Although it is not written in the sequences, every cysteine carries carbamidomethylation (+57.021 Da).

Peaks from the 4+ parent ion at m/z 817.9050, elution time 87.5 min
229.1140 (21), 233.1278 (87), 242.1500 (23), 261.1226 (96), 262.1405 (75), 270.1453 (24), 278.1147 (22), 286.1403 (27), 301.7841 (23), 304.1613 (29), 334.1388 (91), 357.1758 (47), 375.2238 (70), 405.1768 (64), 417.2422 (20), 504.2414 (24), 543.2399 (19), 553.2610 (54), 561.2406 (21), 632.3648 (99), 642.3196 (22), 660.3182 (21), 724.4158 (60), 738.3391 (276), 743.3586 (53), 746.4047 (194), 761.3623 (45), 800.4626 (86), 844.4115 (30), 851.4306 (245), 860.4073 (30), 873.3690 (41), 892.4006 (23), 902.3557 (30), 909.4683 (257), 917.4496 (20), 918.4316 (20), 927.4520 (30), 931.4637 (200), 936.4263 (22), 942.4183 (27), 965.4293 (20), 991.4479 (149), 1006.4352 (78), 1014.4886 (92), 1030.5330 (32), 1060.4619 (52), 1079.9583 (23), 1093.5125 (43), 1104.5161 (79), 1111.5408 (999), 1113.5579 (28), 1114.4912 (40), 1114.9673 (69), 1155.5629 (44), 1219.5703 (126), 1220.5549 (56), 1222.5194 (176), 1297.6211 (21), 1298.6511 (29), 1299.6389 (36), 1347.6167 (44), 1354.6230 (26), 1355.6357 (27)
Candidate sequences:
1) AFDAVEGAVGGKPVWVTETGWPYIGQTW[+3.9949]DK (40%)
Marked peaks: 1111.5408 is y9+, 738.3391 is y6+, 851.4306 is y7+, 261.1226 is internal-PY, 1014.4886 is y8+, 334.1388 is b3+, 233.1278 is internal-PY-CO, 262.1405 is y2+, 405.1768 is b4+, 553.2610 is y4+, 357.1758 is internal-AVEG, 1093.5125 is y9-H2O+, 860.4073 is b9+, 1298.6511 is b14+, 1355.6357 is y11+ M+1, 286.1403 is internal-DAV, 1354.6230 is y11+, 504.2414 is b5+, 1297.6211 is y10+, 917.4496 is b10+

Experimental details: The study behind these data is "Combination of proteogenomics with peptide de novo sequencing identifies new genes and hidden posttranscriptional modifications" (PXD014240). Material from Sordaria macrospora was analysed. Sample conditions: strain: R19027 (wild type); genotype: wild type; genome: PRJNA391581; material: mycelium; time: 7 days; medium: BMM liquid medium; method: trypsin digestion, pH 8. The digest was prepared with trypsin.